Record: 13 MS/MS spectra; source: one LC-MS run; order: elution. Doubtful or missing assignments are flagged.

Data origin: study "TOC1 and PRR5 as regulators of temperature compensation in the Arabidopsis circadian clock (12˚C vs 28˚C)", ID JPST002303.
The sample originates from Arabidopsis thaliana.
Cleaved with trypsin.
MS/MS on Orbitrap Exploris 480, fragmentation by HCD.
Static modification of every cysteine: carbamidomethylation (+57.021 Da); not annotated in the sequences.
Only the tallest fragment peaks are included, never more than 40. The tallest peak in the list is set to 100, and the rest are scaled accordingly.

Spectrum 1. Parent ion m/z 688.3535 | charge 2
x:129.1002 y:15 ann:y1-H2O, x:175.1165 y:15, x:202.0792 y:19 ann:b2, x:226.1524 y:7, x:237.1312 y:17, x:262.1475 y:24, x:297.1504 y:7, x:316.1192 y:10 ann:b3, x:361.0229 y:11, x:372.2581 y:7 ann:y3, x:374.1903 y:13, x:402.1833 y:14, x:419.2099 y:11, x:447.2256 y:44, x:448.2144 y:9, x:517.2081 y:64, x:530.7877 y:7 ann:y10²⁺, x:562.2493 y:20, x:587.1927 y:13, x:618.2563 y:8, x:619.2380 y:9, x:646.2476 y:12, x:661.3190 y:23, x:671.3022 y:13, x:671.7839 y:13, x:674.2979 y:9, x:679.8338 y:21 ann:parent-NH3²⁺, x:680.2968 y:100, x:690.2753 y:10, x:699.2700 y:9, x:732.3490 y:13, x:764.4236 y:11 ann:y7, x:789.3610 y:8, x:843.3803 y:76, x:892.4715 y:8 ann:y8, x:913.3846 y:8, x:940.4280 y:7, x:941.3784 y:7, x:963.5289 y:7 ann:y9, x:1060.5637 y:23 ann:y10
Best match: NSNPAQFSSAPKK (99%)
Elemental formula: C59H94N18O20 | Monoisotopic mass: 1374.6892 Da | Mass error: +2.4 ppm | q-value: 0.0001

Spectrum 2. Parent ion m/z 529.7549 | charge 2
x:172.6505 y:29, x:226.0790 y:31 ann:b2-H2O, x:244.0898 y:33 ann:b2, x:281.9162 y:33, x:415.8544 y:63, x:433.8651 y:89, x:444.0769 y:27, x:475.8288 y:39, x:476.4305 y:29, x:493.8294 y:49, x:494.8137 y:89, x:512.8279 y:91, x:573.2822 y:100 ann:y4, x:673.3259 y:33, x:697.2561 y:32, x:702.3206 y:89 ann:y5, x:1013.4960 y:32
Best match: ENLEHNFR (90%)
Elemental formula: C45H67N15O15 | Monoisotopic mass: 1057.4941 Da | Mass error: +1.1 ppm | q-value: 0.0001

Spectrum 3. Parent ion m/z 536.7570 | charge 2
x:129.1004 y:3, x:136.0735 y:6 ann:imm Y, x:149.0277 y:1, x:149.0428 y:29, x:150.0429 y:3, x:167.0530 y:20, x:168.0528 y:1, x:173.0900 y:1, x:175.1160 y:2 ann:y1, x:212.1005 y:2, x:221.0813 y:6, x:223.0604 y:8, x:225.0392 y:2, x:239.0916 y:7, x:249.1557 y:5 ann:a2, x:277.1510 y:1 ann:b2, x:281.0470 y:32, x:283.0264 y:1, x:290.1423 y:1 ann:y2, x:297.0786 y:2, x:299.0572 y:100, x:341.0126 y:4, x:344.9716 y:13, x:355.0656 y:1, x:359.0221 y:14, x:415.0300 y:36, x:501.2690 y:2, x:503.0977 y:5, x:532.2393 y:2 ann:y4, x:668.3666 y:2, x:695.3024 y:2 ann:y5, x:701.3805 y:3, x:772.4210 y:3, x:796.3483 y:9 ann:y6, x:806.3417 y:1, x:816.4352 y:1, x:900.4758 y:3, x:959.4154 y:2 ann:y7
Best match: IYTYNQDR (90%)
Elemental formula: C47H69N13O16 | Monoisotopic mass: 1071.4985 Da | Mass error: +0.9 ppm | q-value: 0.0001

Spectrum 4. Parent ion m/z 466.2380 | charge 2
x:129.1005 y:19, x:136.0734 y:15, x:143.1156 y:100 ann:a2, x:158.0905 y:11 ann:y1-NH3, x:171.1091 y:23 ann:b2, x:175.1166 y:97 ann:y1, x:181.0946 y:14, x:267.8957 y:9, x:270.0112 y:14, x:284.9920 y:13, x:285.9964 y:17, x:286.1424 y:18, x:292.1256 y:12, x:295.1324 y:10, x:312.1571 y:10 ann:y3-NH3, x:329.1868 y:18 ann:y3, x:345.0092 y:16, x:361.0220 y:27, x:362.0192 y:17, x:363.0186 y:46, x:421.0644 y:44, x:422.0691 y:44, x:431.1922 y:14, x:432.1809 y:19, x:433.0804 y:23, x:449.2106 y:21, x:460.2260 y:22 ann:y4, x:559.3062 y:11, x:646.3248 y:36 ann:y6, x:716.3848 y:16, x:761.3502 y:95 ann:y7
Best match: AVDSVMGPR (99%)
Elemental formula: C38H66N12O13S | Monoisotopic mass: 930.4593 Da | Mass error: +2.3 ppm | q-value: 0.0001

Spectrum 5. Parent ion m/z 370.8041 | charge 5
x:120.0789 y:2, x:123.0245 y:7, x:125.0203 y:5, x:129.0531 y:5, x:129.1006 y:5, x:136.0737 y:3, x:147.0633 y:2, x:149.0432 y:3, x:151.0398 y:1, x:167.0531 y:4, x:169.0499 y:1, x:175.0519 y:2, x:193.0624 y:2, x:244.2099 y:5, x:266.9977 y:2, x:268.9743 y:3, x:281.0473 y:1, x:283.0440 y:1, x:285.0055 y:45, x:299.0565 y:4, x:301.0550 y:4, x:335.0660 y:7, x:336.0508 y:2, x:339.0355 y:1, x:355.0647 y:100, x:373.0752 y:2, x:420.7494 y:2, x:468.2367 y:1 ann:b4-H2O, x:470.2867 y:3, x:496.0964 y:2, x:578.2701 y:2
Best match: ELKDVAGGKVNQAHLDR (60%)

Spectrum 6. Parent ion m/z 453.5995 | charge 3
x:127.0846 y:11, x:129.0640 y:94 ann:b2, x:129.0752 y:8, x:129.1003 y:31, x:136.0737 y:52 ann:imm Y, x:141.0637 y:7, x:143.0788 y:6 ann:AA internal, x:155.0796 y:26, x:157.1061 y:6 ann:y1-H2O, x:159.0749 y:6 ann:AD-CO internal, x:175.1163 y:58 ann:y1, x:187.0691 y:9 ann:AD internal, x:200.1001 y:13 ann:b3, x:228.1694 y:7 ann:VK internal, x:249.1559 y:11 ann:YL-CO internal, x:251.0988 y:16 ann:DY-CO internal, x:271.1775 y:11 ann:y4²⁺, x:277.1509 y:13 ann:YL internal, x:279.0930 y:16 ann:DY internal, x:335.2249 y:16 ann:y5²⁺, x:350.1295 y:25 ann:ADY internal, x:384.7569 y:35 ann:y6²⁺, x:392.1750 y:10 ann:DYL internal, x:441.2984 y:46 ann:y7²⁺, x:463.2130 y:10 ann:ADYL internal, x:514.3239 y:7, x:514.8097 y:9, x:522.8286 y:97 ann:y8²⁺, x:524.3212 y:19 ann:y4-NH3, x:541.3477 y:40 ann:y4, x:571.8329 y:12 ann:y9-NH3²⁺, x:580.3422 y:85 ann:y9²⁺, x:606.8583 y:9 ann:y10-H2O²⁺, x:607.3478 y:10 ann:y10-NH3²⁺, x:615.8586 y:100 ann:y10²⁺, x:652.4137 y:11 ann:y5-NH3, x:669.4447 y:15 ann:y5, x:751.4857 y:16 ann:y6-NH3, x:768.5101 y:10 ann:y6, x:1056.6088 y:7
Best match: GAADYLVKPLRR (99%)
Elemental formula: C61H103N19O16 | Monoisotopic mass: 1357.7830 Da | Mass error: -4.7 ppm | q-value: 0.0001

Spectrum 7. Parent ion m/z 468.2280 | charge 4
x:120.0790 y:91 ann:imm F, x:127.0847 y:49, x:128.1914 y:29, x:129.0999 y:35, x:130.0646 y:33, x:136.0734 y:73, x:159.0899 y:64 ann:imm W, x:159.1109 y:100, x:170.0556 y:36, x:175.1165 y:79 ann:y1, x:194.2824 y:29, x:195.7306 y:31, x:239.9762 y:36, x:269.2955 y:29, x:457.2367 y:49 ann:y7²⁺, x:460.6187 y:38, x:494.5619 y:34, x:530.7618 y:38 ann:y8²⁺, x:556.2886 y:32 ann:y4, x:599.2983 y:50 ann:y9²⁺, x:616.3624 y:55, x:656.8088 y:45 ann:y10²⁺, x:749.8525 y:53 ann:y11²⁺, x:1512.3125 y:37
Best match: GQSVWDHFSNRFPHR (90%)
Elemental formula: C84H116N28O22 | Monoisotopic mass: 1868.8819 Da | Mass error: +0.5 ppm | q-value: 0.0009

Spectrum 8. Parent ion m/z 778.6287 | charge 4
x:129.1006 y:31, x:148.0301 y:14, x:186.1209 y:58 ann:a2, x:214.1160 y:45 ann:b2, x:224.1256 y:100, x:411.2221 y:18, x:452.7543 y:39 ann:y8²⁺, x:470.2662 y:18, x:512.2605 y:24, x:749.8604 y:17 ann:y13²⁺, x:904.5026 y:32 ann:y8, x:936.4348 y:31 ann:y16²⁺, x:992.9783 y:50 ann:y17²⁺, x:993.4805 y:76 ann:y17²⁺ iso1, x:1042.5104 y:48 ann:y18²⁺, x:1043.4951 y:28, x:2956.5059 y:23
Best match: NVAASQDDNIVLMNQYNTSEPPPNAPRR (60%)

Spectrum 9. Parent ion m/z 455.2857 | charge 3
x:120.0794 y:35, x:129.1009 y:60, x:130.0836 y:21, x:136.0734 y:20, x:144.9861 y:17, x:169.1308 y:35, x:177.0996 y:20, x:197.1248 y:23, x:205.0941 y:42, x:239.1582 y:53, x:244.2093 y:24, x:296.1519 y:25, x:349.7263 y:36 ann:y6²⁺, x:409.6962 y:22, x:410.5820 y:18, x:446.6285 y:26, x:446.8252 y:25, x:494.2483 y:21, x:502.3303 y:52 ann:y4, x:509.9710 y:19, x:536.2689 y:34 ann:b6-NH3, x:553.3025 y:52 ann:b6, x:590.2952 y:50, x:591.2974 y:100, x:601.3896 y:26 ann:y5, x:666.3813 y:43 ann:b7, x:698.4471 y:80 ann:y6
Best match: KNPAAALPVILTR (90%)
Elemental formula: C62H110N18O16 | Monoisotopic mass: 1362.8347 Da | Mass error: +0.4 ppm | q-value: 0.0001

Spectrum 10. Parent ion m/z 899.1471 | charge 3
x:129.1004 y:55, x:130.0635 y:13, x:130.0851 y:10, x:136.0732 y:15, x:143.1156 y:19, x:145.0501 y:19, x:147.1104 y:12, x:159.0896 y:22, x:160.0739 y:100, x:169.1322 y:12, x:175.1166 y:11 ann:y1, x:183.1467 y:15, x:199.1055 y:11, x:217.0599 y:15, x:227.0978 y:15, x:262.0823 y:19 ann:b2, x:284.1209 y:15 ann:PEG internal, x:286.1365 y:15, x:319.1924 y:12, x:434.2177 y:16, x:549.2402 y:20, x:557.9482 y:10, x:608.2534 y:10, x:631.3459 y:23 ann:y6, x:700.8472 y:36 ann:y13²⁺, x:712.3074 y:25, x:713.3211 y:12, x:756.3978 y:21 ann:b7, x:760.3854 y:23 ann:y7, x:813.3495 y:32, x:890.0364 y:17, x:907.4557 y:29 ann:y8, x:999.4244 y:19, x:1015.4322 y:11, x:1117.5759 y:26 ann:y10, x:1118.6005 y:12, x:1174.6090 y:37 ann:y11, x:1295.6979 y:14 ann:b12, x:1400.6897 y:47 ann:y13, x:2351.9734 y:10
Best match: M(+15.99)NPIGKVPVLETPEGPIFESNAIAR (90%)
Elemental formula: C120H195N31O37S | Monoisotopic mass: 2694.4051 Da | Mass error: +5.3 ppm | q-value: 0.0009

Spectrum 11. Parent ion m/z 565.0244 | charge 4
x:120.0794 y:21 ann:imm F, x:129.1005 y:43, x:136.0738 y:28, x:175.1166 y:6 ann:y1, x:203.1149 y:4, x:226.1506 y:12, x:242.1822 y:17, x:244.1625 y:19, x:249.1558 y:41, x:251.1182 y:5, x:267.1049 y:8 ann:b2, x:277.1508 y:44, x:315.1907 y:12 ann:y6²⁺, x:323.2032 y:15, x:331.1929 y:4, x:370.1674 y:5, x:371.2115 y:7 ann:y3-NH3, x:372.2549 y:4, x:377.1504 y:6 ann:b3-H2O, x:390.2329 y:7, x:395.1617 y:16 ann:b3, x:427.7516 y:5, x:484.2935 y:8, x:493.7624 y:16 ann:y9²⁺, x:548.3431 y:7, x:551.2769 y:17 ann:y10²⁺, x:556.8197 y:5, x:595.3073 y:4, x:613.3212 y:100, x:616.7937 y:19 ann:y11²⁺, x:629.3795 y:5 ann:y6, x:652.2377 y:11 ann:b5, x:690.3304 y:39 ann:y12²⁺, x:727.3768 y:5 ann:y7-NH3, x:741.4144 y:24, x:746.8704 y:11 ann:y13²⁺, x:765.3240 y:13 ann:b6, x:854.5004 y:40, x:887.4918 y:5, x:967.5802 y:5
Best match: EHQPCIIFMDEIDAIGGRR (90%)
Elemental formula: C96H153N29O30S2 | Monoisotopic mass: 2256.0780 Da | Mass error: -4.2 ppm | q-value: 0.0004

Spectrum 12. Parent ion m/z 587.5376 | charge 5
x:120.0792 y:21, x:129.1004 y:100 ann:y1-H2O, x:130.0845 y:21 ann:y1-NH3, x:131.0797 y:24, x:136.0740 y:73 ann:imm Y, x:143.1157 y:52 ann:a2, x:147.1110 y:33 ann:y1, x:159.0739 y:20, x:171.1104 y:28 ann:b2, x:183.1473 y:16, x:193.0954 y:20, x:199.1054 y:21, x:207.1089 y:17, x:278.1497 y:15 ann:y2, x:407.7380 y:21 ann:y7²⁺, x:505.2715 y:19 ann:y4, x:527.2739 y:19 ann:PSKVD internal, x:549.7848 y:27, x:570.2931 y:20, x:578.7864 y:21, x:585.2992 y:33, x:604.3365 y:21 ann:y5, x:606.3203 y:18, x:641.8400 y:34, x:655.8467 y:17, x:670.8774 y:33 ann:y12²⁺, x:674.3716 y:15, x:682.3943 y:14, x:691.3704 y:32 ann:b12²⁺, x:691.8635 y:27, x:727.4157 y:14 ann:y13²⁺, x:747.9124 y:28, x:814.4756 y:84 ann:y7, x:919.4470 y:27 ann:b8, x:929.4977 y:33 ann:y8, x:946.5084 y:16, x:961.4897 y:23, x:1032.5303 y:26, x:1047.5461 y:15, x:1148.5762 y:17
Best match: VALRNDSYVLHLVLPSKVDPLVNLMK (90%)
Elemental formula: C134H225N35O36S | Monoisotopic mass: 2932.6572 Da | Mass error: -1.9 ppm | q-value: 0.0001

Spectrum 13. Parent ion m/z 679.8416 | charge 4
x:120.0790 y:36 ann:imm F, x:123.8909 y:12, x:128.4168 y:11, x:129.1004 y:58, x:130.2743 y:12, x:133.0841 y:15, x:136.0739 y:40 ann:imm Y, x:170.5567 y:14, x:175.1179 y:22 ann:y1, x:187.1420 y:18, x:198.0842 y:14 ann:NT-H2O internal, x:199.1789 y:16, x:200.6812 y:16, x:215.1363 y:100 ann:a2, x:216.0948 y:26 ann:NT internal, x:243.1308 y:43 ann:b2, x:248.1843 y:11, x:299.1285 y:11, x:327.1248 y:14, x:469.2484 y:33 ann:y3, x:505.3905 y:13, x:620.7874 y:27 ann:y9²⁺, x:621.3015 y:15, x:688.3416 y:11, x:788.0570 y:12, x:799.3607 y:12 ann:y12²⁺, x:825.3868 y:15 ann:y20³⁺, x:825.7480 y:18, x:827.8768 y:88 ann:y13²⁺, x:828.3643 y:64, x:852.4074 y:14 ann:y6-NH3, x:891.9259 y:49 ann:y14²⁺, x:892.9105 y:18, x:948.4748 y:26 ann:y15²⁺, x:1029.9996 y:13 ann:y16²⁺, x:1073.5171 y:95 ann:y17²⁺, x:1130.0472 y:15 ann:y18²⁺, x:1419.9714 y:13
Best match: LENTISYIKGELDELEREDFFR (90%)
Elemental formula: C121H186N30O41 | Monoisotopic mass: 2715.3392 Da | Mass error: -0.7 ppm | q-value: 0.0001